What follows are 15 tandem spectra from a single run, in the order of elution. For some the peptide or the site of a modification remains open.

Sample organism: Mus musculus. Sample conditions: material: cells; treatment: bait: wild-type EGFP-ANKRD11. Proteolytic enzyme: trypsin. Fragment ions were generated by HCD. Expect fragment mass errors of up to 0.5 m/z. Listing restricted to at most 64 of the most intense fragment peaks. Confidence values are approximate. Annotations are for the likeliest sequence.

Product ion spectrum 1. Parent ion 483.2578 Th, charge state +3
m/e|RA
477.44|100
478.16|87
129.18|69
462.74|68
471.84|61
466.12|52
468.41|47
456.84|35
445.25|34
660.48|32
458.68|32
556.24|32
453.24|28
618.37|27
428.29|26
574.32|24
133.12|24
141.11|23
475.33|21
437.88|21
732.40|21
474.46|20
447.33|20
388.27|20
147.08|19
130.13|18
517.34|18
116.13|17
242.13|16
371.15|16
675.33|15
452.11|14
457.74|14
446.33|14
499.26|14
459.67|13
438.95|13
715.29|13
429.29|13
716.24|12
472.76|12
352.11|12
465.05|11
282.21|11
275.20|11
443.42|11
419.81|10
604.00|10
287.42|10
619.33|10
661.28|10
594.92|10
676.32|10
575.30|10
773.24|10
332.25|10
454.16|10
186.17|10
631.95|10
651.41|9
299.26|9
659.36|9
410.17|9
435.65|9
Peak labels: y1 +K = 147.08 | y2 +K = 275.20 | y3 +L = 388.27 | y4 +E = 517.34 | y5 +T = 618.37 | y6 +N = 732.40 | y10^2 = 631.95 | b2 +K[+57.0215]L = 299.26 | b3 +E = 428.29 | b4 +Q = 556.24 | b7^2 +C[+57.0215]NT = 466.12 | b10^2 +ELK = 651.41 | y1-H2O = 129.18 | y4-H2O = 499.26 | b2-NH3 = 282.21 | precursor-H2O^3 = 477.44 | y5+i = 619.33
Sequence: K[+57.0215]LEQC[+57.0215]NTELKK
Confidence: 0.55
Alternatives: [+57.0215]-KLEQC[+57.0215]NTELKK (0.20)
Observed mass: 1446.752 Da

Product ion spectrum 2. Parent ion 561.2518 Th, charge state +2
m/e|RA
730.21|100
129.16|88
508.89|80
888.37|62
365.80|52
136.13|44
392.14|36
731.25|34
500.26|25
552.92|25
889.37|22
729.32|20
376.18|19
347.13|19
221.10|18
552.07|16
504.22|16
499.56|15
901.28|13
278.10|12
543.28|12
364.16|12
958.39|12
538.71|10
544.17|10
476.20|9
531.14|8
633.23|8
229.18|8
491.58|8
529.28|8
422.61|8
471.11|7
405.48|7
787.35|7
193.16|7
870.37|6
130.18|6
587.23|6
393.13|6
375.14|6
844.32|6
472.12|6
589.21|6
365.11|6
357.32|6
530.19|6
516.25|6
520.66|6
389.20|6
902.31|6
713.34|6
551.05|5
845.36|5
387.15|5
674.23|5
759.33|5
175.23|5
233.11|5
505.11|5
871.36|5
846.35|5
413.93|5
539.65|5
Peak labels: y1 +R = 175.23 | y3 +SN = 376.18 | y4 +Q = 504.22 | y5 +Q[+0.9840] = 633.23 | y6 +P = 730.21 | y6^2 = 365.80 | y7 +N = 844.32 | y8 +G = 901.28 | y9 +G = 958.39 | b2 +YG = 221.10 | b3 +G = 278.10 | b4 +N = 392.14 | y6-NH3 = 713.34 | b4-NH3 = 375.14 | b7-NH3 = 729.32 | a2 = 193.16 | a4 = 364.16 | precursor-H2O^2 = 552.07 | b4+i = 393.13 | y4+i = 505.11 | y6+i = 731.25 | y8+i = 902.31
Sequence: YGGNPQ[+0.9840]QSNR
Confidence: 0.60
Alternatives: YGGNPQQ[+0.9840]SNR (0.35)
Observed mass: 1120.489 Da

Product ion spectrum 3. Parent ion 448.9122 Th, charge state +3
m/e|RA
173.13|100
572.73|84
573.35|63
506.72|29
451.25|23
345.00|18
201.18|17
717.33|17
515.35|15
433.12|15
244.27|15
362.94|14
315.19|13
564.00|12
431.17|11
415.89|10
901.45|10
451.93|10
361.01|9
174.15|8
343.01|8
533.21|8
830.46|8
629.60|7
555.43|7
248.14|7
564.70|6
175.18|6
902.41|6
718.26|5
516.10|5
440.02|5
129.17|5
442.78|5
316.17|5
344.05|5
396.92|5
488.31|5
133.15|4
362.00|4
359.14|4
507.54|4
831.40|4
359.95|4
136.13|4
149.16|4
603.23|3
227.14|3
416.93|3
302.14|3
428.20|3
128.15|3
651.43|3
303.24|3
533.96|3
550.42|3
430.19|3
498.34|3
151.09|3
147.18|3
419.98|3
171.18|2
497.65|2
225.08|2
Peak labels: y3 +K[+57.0215]KR = 488.31 | y4 +D = 603.23 | y5 +N = 717.33 | y6 +I = 830.46 | y6^2 = 415.89 | y7 +A = 901.45 | y7^2 = 451.25 | y9^2 +DQ = 572.73 | b2 +SL = 201.18 | y9-H2O^2 = 564.00 | b7-H2O^2 = 362.94 | a2 = 173.13 | y8-NH3^2 or y8-H2O^2 = 506.72 | y8^2 or b5 = 515.35 | y5+i = 718.26 | y6+i = 831.40 | y7+i = 902.41
Sequence: SLDQAINDK[+57.0215]KR
Confidence: 0.50
Alternatives: SLDQAINDKK[+57.0215]R (0.20)
Observed mass: 1343.715 Da

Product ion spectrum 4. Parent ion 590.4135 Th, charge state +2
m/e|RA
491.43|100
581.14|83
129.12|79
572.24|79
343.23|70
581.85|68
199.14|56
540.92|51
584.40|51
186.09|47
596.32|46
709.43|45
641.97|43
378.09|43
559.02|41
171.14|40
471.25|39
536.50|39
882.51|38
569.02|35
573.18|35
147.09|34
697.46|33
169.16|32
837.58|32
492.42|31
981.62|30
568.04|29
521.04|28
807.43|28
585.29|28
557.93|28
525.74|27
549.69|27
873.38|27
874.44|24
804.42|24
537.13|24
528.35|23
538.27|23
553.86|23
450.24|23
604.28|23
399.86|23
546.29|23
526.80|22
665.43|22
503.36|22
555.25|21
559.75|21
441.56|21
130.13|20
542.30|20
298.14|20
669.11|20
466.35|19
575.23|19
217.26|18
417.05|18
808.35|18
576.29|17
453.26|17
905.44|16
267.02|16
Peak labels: y1 +K = 147.09 | y3 +PV = 343.23 | y4 +K = 471.25 | y5 +L = 584.40 | y6 +I = 697.46 | y7 +K[+57.0215] = 882.51 | y8 +V = 981.62 | y8^2 = 491.43 | y9^2 +V = 540.92 | b2 +VV = 199.14 | b3 +V = 298.14 | b5 +K[+57.0215]I = 596.32 | b6 +L = 709.43 | b7 +K = 837.58 | y1-H2O = 129.12 | y4-H2O = 453.26 | b4-NH3 = 466.35 | a2 = 171.14 | precursor-H2O^2 = 581.14
Sequence: VVVK[+57.0215]ILKPVK
Confidence: 0.75
Alternatives: none in contention
Observed mass: 1178.812 Da

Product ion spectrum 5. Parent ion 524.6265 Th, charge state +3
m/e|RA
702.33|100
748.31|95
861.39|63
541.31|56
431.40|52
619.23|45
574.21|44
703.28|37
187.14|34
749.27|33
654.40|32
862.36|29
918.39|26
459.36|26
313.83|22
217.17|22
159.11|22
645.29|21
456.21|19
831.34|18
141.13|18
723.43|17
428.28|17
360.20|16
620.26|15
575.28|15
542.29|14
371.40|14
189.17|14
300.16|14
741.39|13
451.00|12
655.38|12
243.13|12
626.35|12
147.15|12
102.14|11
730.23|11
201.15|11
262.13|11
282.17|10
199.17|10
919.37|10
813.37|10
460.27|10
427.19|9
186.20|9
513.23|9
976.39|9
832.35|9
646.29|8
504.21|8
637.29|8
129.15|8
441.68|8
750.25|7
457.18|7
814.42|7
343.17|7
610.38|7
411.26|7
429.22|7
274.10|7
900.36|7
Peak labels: y1 +K = 147.15 | y3 +NV = 360.20 | y4 +V = 459.36 | y5 +D = 574.21 | y6 +A = 645.29 | y7 +G = 702.33 | y8 +E = 831.34 | y9 +S = 918.39 | b3 +[+57.0215]-IKE = 428.28 | b4 +L = 541.31 | b5 +I = 654.40 | b6 +S = 741.39 | b6^2 = 371.40 | y1-H2O = 129.15 | y8-H2O = 813.37 | y9-H2O = 900.36 | b2-NH3 = 282.17 | b3-NH3 = 411.26 | b6-H2O = 723.43 | a5 = 626.35 | y12^2 or b5-NH3 = 637.29 | y4+i = 460.27 | b4+i = 542.29 | y5+i = 575.28 | y6+i = 646.29 | b5+i = 655.38 | y7+i = 703.28 | y8+i = 832.35 | y9+i = 919.37
Sequence: [+57.0215]-IKELISEGADVNVK
Confidence: 0.40
Alternatives: IK[+57.0215]ELISEGADVNVK (0.30)
Observed mass: 1570.858 Da

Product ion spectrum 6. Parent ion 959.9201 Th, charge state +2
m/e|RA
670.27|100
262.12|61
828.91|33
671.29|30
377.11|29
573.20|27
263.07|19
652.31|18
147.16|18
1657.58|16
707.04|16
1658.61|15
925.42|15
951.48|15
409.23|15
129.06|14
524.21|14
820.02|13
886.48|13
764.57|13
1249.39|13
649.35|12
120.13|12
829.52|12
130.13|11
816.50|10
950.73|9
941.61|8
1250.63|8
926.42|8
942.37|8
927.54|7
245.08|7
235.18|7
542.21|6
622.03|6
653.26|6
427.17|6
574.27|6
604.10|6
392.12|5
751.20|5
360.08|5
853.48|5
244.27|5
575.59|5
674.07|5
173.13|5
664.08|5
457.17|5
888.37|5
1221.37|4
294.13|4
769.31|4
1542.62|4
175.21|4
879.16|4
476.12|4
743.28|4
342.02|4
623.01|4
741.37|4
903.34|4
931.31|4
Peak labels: y1 +K = 147.16 | y2 +D = 262.12 | y3 +D = 377.11 | y4 +V = 476.12 | y5 +P = 573.20 | y6 +P = 670.27 | y7 +V = 769.31 | y8 +R = 925.42 | y11^2 +EQD = 649.35 | y12^2 +D = 707.04 | y13^2 +D = 764.57 | y14^2 +E = 828.91 | y15^2 +D = 886.48 | b2 +FD = 263.07 | b3 +E = 392.12 | b5 +DD = 622.03 | b6 +E = 751.20 | b7 +Q = 879.16 | b10 +DRV = 1249.39 | b13 +PPV = 1542.62 | b14 +D = 1657.58 | b14^2 = 829.52 | y1-H2O = 129.06 | y3-NH3 = 360.08 | y6-H2O = 652.31 | y14-H2O^2 = 820.02 | b5-H2O = 604.10 | a2 = 235.18 | a10 = 1221.37 | precursor-H2O^2 = 950.73 | y5+i = 574.27 | y6+i = 671.29 | y8+i = 926.42 | b14+i = 1658.61
Sequence: FDEDDEQDRVPPVDDK
Confidence: 0.99
Alternatives: none in contention
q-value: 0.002 | Observed mass: 1917.826 Da

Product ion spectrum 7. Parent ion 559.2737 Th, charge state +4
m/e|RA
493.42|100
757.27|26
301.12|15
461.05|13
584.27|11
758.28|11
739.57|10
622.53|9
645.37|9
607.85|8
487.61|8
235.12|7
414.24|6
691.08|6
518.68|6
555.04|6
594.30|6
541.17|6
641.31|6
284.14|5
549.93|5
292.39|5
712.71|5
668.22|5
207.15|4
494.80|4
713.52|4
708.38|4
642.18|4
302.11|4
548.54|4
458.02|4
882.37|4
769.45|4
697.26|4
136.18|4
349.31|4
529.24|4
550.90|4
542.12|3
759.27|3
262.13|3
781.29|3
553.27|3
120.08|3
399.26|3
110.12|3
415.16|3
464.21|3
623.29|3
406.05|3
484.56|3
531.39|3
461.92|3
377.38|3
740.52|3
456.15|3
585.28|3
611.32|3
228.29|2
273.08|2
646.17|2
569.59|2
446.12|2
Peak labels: y2 +SR = 262.13 | y3 +H = 399.26 | y5 +GQ = 584.27 | y6 +L = 697.26 | y10^2 = 622.53 | y11^3 +H = 461.05 | y12^2 +P = 739.57 | y12^3 = 493.42 | y16^3 = 645.37 | b2 +YH = 301.12 | b3 +I = 414.24 | b4 +D = 529.24 | b6 +LD = 757.27 | a2 = 273.08 | H immonium = 110.12 | F immonium = 120.08 | y5+i = 585.28 | b6+i = 758.28
Sequence: YHIDLDPHFND[+57.0215]ILGQHSR
Confidence: 0.50
Alternatives: YHIDLDPH[+57.0215]FNDILGQHSR (0.15); YHIDLDPHFNDILGQH[+57.0215]SR (0.05)
Observed mass: 2233.066 Da

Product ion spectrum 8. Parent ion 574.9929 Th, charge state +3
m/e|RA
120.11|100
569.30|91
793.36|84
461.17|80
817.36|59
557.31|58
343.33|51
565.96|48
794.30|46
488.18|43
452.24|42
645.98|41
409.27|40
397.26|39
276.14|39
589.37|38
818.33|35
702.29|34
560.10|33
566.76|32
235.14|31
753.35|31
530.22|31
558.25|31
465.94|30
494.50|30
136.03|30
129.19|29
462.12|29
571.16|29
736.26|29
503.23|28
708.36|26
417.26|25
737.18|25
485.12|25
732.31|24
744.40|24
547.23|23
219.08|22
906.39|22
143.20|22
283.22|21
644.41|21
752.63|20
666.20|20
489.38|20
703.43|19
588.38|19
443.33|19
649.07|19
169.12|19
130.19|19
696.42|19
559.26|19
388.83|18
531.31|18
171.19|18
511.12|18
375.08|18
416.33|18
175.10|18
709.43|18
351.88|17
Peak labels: y1 +R = 175.10 | y2 +T = 276.14 | y3 +K[+57.0215] = 461.17 | y5 +QI = 702.29 | y5^2 = 351.88 | y6 +D = 817.36 | y6^2 = 409.27 | y7^2 +L = 465.94 | y8^2 +G = 494.50 | b3 +RFA = 375.08 | b4 +L = 488.18 | b5 +T = 589.37 | b6 +F = 736.26 | b7 +G = 793.36 | b7^2 = 397.26 | b8 +L = 906.39 | b5-H2O = 571.16 | a6 = 708.36 | precursor-H2O^3 = 569.30 | F immonium = 120.11 | y3+i = 462.12 | y5+i = 703.43 | b7+i = 794.30 | y6+i = 818.33
Sequence: RFALTFGLDQIK[+57.0215]TR
Confidence: 0.35
Alternatives: RFALTFGLDQLK[+57.0215]TR (0.35)
Observed mass: 1721.957 Da

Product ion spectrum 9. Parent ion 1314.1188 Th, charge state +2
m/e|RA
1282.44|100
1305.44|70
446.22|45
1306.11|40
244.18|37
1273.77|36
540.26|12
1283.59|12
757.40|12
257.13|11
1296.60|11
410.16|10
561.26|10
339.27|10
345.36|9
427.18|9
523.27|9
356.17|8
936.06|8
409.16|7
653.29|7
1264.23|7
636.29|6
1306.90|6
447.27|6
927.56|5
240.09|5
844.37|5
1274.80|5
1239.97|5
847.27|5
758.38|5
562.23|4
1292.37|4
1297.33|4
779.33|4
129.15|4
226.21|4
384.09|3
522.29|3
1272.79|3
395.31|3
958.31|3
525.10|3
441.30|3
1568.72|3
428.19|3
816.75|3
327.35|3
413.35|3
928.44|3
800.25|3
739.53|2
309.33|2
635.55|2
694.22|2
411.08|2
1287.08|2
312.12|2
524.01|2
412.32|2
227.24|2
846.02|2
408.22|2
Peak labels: y2 +PK = 244.18 | y3 +T = 345.36 | y4 +T = 446.22 | y5 +D = 561.26 | y7 +PV = 757.40 | y8 +S = 844.37 | y9 +N = 958.31 | y15 = 1568.72 | b2 +QQ = 257.13 | b3 +V = 356.17 | b4 +A = 427.18 | b5 +L = 540.26 | b6 +L = 653.29 | b8 +M[+15.9949]Q = 928.44 | y1-H2O = 129.15 | y2-H2O = 226.21 | b2-NH3 = 240.09 | b3-NH3 = 339.27 | b4-H2O = 409.16 | b4-NH3 = 410.16 | b5-H2O = 522.29 | b5-NH3 = 523.27 | b6-NH3 = 636.29 | precursor-H2O^2 = 1305.44 | b4-NH3+i = 411.08 | y4+i = 447.27 | y5+i = 562.23 | y7+i = 758.38
Sequence: QQVALLM[+15.9949]QMTAEESANSPVDTTPK, carrying a sodium ion in place of a proton (+21.982 Da) at an undetermined site
Confidence: 0.80
Alternatives: QQVALLMQM[+15.9949]TAEESANSPVDTTPK with a sodium ion in place of a proton (+21.982 Da) (unlocalised) (0.10)
Observed mass: 2626.223 Da

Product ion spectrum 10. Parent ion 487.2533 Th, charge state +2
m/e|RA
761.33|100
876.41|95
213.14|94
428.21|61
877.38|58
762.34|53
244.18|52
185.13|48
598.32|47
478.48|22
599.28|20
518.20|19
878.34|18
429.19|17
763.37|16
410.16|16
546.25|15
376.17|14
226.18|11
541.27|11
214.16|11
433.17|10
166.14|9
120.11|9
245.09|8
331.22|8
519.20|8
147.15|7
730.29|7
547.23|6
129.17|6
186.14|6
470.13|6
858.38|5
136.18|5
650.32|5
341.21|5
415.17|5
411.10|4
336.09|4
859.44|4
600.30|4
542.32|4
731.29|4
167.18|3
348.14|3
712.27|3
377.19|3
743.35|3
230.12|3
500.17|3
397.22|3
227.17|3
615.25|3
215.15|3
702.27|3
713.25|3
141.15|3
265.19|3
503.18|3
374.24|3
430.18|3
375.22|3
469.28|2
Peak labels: y1 +K = 147.15 | y2 +P = 244.18 | y3 +S = 331.22 | y4 +P = 428.21 | y5 +I = 541.27 | y6 +G = 598.32 | y7 +Y = 761.33 | y8 +D = 876.41 | b2 +PD = 213.14 | b3 +Y = 376.17 | b4 +G = 433.17 | b5 +I = 546.25 | b7 +PS = 730.29 | y1-H2O = 129.17 | y2-H2O = 226.18 | y4-H2O = 410.16 | y7-H2O = 743.35 | y8-H2O = 858.38 | b4-H2O = 415.17 | b7-H2O = 712.27 | a2 = 185.13 | a3 = 348.14 | a5 = 518.20 | a6 = 615.25 | precursor-H2O^2 = 478.48 | Y immonium = 136.18 | b3+i = 377.19 | y4-H2O+i = 411.10 | y4+i = 429.19 | y5+i = 542.32 | b5+i = 547.23 | y6+i = 599.28 | b7+i = 731.29 | y7+i = 762.34 | y8+i = 877.38
Sequence: PDYGIPSPK
Confidence: 0.50
Alternatives: PDYGLPSPK (0.50)
Observed mass: 972.492 Da

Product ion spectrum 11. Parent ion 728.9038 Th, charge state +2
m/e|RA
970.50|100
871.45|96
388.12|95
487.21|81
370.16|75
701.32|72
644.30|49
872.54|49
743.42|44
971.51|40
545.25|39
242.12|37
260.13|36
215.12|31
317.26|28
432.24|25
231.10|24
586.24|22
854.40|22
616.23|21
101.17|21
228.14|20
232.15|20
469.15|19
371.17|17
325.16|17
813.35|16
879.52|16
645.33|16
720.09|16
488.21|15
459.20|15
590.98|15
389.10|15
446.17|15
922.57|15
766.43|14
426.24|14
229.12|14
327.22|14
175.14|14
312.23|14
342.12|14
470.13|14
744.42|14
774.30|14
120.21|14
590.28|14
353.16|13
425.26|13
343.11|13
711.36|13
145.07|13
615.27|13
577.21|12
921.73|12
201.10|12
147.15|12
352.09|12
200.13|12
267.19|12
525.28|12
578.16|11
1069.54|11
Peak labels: y1 +K = 147.15 | y2 +L = 260.13 | y3 +G = 317.26 | y4 +D = 432.24 | y5 +L = 545.25 | y6 +V = 644.30 | y7 +V = 743.42 | y8 +Q = 871.45 | y9 +V = 970.50 | y10 +V = 1069.54 | b3 +[+57.0215]-DSQ = 388.12 | b4 +V = 487.21 | b5 +V = 586.24 | b7 +QV = 813.35 | b3-H2O = 370.16 | b4-H2O = 469.15 | a1 = 145.07 | a4 = 459.20 | y2-H2O or b2-H2O = 242.12 | precursor-H2O^2 = 720.09 | b3+i = 389.10 | b4+i = 488.21 | y6+i = 645.33 | y7+i = 744.42 | y8+i = 872.54 | y9+i = 971.51
Sequence: [+57.0215]-DSQVVQVVLDGLK
Confidence: 0.50
Alternatives: D[+57.0215]SQVVQVVLDGLK (0.15)
Observed mass: 1455.793 Da

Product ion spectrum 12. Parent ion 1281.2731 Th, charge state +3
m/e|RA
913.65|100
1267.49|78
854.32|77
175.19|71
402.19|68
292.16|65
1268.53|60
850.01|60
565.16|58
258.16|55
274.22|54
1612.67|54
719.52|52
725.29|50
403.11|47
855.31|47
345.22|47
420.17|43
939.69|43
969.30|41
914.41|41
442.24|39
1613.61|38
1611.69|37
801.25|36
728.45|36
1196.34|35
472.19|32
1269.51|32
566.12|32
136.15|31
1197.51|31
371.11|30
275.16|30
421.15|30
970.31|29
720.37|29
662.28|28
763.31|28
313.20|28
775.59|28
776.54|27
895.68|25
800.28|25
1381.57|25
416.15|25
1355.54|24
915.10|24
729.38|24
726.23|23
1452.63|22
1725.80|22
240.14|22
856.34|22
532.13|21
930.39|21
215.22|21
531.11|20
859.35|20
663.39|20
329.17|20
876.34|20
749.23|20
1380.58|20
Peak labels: y1 +R = 175.19 | y2 +V = 274.22 | y3 +Q = 402.19 | y5 +C[+57.0215]Y = 725.29 | y6 +E = 854.32 | y7 +D = 969.30 | y9 +IN = 1196.34 | y10 +A = 1267.49 | y11 +L = 1380.58 | y13 +C[+57.0215]A = 1611.69 | b3 +LAQ = 313.20 | b4 +E = 442.24 | b12^2 = 728.45 | b15^2 +LEQ = 913.65 | y4 or b9^2 = 565.16 | Y immonium = 136.15 | y5+i = 726.23 | y6+i = 855.31 | y7+i = 970.31 | y9+i = 1197.51 | y10+i = 1268.53
Sequence: LAQEPC[+57.0215]YHEIITLEQYQLC[+57.0215]ALAINDEC[+57.0215]YQVR selected as M+1
Confidence: 0.60
Alternatives: LAQEPC[+57.0215]YHEIITLEQYQLC[+57.0215]ALAIN[+0.9840]DEC[+57.0215]YQVR (0.20); LAQEPC[+57.0215]YHEIITLEQYQLC[+57.0215]ALAINDEC[+57.0215]YQ[+0.9840]VR (0.10)
Observed mass: 3840.797 Da (M+1 peak)

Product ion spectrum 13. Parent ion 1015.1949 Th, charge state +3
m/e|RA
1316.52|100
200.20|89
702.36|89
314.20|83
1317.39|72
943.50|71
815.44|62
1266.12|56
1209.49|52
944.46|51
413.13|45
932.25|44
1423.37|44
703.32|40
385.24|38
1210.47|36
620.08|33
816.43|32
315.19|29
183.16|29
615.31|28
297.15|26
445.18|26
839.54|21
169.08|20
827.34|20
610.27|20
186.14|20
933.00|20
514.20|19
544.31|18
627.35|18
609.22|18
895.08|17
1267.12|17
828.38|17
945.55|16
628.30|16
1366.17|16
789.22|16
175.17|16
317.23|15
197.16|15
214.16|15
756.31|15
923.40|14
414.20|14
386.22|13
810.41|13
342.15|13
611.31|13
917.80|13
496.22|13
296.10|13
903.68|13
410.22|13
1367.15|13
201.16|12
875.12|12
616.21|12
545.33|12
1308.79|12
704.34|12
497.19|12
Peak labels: y1 +R = 175.17 | y3 +AA = 317.23 | y4 +Q = 445.18 | y5 +V = 544.31 | y6 +A = 615.31 | y7 +S = 702.36 | y8 +L = 815.44 | y9 +Q = 943.50 | y12^2 +PVV = 620.08 | y15^2 +SD[+21.9819]N = 789.22 | y16^2 +T = 839.54 | y17^2 +A = 875.12 | y18^2 +N = 932.25 | y23^2 = 1209.49 | y24^2 +L = 1266.12 | y25^2 +T = 1316.52 | y26^2 +V = 1366.17 | b2 +AQ = 200.20 | b3 +N = 314.20 | b4 +V = 413.13 | b5 +T = 514.20 | b6 +L = 627.35 | b7 +E = 756.31 | b8 +A = 827.34 | b17^2 = 903.68 | b3-H2O = 296.10 | b3-NH3 = 297.15 | b5-H2O = 496.22 | b6-H2O = 609.22 | b6-NH3 = 610.27 | b8-NH3 = 810.41 | a4 = 385.24 | b4+i = 414.20 | y6+i = 616.21 | y7+i = 703.32 | y8+i = 816.43 | y9+i = 944.46
Sequence: AQNVTLEAILQNATSDNPVVQLSAVQAAR with a sodium ion in place of a proton (+21.982 Da); the site is not settled
Confidence: 0.90
Alternatives: none in contention
Observed mass: 3042.563 Da

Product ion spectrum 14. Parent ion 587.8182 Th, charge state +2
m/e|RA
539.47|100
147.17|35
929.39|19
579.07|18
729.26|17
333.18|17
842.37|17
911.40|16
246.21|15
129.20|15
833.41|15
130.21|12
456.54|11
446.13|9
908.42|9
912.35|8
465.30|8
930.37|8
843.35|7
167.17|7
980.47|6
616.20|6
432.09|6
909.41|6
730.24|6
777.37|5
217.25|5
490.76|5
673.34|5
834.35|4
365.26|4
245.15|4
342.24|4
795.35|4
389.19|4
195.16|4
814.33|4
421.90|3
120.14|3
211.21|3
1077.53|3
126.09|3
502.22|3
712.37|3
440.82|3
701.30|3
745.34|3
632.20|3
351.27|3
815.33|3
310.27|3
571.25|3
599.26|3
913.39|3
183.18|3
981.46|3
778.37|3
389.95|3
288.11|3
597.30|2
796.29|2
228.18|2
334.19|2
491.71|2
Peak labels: y1 +K = 147.17 | y2 +V = 246.21 | y3 +S = 333.18 | y4 +L = 446.13 | y6 +NL = 673.34 | y7 +C[+57.0215] = 833.41 | y8 +F = 980.47 | y8^2 = 490.76 | y9 +P = 1077.53 | y9^2 = 539.47 | b2 +PP = 195.16 | b3 +F = 342.24 | b4 +C[+57.0215] = 502.22 | b5 +N = 616.20 | b6 +L = 729.26 | b7 +L = 842.37 | b8 +S = 929.39 | y1-H2O = 129.20 | y2-H2O = 228.18 | b5-NH3 = 599.26 | b8-H2O = 911.40 | a6 = 701.30 | precursor-H2O^2 = 579.07 | F immonium = 120.14 | b6+i = 730.24 | y7+i = 834.35 | b7+i = 843.35 | b8+i = 930.37 | y8+i = 981.46
Sequence: PPFC[+57.0215]NLLSVK
Confidence: 0.99
Alternatives: none in contention
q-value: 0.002 | Observed mass: 1173.622 Da

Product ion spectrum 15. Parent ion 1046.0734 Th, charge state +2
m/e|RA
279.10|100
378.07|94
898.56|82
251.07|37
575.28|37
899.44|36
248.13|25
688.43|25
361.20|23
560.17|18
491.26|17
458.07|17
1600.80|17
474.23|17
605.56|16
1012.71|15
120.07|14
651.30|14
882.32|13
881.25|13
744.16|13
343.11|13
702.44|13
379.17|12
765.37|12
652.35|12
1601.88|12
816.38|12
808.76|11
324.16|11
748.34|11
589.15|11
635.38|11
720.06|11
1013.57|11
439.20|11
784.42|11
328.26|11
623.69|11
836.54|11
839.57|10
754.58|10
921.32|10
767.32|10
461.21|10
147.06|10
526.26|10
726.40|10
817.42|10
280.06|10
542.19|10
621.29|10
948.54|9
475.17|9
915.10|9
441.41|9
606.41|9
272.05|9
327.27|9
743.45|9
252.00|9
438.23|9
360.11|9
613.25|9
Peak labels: y1 +K = 147.06 | y2 +T = 248.13 | y3 +L = 361.20 | y4 +L = 474.23 | y5 +T = 575.28 | y6 +L = 688.43 | y8 +PL = 898.56 | y9 +N = 1012.71 | y13^2 = 743.45 | b2 +DY = 279.10 | b3 +V = 378.07 | b4 +L = 491.26 | y3-H2O = 343.11 | y7-NH3 = 784.42 | b3-H2O = 360.11 | b5-NH3 = 589.15 | b6-H2O = 748.34 | a2 = 251.07 | y14 or b14-NH3 = 1600.80 | b3+i = 379.17 | y8+i = 899.44 | y9+i = 1013.57
Sequence: DYVLN[+0.9840]C[+57.0215]SILNPLLTLLTK
Confidence: 0.70
Alternatives: DYVLNC[+57.0215]SILN[+0.9840]PLLTLLTK (0.25)
Observed mass: 2090.132 Da